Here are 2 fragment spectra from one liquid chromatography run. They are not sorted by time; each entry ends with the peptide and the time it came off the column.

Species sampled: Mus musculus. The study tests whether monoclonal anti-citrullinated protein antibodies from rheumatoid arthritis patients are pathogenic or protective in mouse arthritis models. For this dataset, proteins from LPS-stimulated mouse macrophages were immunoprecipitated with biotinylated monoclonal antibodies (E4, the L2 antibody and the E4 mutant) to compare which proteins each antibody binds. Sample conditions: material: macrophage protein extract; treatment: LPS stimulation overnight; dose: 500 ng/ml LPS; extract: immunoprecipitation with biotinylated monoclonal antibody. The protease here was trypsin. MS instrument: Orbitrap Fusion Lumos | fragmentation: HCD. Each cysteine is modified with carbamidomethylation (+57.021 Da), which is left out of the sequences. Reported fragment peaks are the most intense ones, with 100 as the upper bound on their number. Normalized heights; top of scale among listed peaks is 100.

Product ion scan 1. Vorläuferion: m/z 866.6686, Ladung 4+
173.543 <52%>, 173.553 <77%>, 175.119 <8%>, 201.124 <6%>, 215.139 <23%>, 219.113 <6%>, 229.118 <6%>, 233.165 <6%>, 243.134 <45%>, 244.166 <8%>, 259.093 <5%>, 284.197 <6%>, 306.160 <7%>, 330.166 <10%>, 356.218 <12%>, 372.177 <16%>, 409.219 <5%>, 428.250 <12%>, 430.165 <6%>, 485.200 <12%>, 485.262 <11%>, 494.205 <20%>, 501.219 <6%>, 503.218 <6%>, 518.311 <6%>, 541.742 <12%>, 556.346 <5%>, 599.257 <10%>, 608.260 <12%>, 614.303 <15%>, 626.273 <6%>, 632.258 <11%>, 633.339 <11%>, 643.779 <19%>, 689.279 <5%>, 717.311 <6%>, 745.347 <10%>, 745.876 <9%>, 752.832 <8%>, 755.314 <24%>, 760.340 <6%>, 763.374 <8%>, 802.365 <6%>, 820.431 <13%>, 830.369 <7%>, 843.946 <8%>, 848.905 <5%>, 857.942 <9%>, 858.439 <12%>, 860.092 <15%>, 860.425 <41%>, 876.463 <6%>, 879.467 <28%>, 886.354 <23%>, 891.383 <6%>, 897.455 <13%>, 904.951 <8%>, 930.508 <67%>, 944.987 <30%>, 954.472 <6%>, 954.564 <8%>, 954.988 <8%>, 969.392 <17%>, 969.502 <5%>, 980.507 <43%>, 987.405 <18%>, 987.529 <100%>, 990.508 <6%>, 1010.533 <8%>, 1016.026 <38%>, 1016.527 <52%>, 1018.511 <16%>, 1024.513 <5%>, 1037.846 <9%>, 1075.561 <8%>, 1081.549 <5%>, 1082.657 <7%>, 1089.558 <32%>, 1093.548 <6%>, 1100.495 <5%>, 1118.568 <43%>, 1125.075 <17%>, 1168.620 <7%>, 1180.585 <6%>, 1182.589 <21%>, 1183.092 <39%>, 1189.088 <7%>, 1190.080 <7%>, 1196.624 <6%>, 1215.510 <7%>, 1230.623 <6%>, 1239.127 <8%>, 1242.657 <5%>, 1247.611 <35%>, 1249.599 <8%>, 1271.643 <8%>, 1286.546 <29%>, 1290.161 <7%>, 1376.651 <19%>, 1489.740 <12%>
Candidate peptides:
#1 HSLAGCEMTLDAFAAMACAEMLKGDLLKPSPK | 0.99
Labelled peaks:
| m/z | ion |
|---|---|
| 244.166 | y2 |
| 330.166 | int(TLD) |
| 409.219 | b4 |
| 428.250 | y4 |
| 485.200 | b9-H2O++ |
| 494.205 | b9++ |
| 541.742 | b10-H2O++ |
| 556.346 | y5 |
| 599.257 | b11-H2O++ |
| 608.260 | b11++ |
| 626.273 | b6 |
| 643.779 | b12++ |
| 717.311 | b13++ |
| 752.832 | b14++ |
| 755.314 | b7 |
| 843.946 | y15++ |
| 879.467 | y16++ |
| 886.354 | b8 |
| 944.987 | y17++ |
| 954.564 | y9 |
| 980.507 | y18++ |
| 987.405 | b9 |
| 1016.026 | y19++ |
| 1016.527 | y19++ M+1 |
| 1082.657 | y10 |
| 1089.558 | y20++ |
| 1100.495 | b10 |
| 1125.075 | y21++ |
| 1182.589 | y22++ |
| 1183.092 | y22++ M+1 |
| 1215.510 | b11 |
| 1230.623 | y23-NH3++ |
| 1239.127 | y23++ |
| 1286.546 | b12 |
RT: 66.7 min

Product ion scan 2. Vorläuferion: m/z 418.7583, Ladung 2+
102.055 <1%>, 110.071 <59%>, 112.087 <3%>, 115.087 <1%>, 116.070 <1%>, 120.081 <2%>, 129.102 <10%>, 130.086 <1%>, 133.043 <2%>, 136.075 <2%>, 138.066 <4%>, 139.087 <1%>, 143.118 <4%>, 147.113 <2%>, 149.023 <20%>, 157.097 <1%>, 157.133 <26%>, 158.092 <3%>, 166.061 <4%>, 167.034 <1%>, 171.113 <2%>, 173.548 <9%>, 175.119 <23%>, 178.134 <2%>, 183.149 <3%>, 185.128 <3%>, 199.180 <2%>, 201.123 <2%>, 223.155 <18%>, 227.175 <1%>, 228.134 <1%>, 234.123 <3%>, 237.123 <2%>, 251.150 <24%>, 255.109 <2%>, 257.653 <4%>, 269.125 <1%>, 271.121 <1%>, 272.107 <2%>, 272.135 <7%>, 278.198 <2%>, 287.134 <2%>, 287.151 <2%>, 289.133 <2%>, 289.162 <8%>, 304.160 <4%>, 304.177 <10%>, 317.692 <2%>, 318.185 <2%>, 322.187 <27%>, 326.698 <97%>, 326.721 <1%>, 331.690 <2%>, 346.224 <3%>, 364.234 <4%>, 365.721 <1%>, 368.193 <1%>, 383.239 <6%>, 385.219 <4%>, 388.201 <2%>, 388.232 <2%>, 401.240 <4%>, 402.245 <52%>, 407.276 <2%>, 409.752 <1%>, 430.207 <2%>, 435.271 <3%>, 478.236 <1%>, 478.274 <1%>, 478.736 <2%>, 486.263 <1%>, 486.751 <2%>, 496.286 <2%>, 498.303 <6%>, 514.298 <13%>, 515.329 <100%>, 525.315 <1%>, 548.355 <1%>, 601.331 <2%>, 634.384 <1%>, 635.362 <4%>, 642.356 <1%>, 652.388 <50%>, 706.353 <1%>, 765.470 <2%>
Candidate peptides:
#1 ALHLLNR | 0.99
Labelled peaks:
| m/z | ion |
|---|---|
| 110.071 | immonium H |
| 112.087 | immonium R-NH3 |
| 157.133 | a2 |
| 158.092 | y1-NH3 |
| 175.119 | y1 |
| 185.128 | b2 |
| 199.180 | int(LL-CO) |
| 223.155 | int(LH-CO) |
| 227.175 | int(LL) |
| 228.134 | int(LN) |
| 251.150 | int(LH) |
| 272.135 | y2-NH3 |
| 289.162 | y2 |
| 304.177 | b3-H2O |
| 318.185 | y5-NH3++ |
| 322.187 | b3 |
| 326.698 | y5++ |
| 364.234 | int(LHL) |
| 383.239 | y6++ |
| 385.219 | y3-NH3 |
| 402.245 | y3 |
| 407.276 | a4 |
| 409.752 | parent-H2O++ |
| 435.271 | b4 |
| 478.274 | int(HLLN) |
| 498.303 | y4-NH3 |
| 515.329 | y4 |
| 548.355 | b5 |
| 635.362 | y5-NH3 |
| 652.388 | y5 |
| 765.470 | y6 |
RT: 26.5 min